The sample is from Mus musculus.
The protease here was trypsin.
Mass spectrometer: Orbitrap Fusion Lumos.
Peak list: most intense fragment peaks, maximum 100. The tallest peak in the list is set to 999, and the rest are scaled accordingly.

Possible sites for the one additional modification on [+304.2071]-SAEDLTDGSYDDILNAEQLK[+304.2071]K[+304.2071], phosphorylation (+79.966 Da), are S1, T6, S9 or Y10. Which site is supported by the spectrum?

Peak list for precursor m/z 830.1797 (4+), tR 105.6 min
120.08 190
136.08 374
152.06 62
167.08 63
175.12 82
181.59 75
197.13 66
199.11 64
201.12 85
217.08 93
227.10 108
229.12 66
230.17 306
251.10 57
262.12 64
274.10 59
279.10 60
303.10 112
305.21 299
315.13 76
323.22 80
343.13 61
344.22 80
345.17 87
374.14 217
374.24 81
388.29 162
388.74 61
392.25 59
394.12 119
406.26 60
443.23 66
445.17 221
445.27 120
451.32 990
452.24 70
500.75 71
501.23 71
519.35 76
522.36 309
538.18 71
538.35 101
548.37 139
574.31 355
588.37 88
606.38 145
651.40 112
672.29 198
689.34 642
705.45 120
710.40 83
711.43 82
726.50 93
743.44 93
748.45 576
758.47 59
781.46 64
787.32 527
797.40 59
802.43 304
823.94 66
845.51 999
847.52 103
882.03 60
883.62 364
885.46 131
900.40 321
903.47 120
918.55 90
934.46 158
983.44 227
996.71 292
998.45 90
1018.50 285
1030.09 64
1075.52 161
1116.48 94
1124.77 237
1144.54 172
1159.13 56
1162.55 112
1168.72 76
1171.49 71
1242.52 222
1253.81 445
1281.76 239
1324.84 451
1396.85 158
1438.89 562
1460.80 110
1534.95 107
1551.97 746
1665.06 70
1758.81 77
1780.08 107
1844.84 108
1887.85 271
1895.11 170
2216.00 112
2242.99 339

The modification lies on S1, hence [+304.2071]-S[+79.9663]AEDLTDGSYDDILNAEQLK[+304.2071]K[+304.2071]. b3 at 672.29, b4 at 787.32 and b5 at 900.40 can be matched with the modification on S1, but not with it on T6. It is S1, and not S9, that fits b3 at 672.29, b4 at 787.32 and b5 at 900.40. Checked against b3 at 672.29, b4 at 787.32 and b5 at 900.40: S1 fits, no fit for Y10.

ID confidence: almost certain
Peak annotations: y1 (451.32), y8 (1551.97), b4-H3PO4 (689.34), y7 (1438.89), b4 (787.32), y6 (1324.84), y5 (1253.81), immonium Y (136.08), y2 (883.62), b3-H3PO4 (574.31), b5 (900.40), b5-H3PO4 (802.43), intact tag (305.21), y3 (996.71), b7-H3PO4 (1018.50), y4 (1124.77), b6-H2O (983.44), b9-H2O (1242.52), b3 (672.29), y11 (1895.11), b8-H3PO4 (1075.52), b2-H3PO4 (445.27), b6-H3PO4 (903.47), int YDD (394.12), b9-H3PO4 (1162.55), y10 (1780.08), y8-NH3 (1534.95), b7 (1116.48), int TD (217.08), int DL-CO (201.12), y7-NH3++ (711.43), int NAE (315.13), y9 (1665.06), int DL (229.12), y10-NH3++ (882.03), int YD (279.10), int TDG (274.10), int SY (251.10), y15++ (1159.13)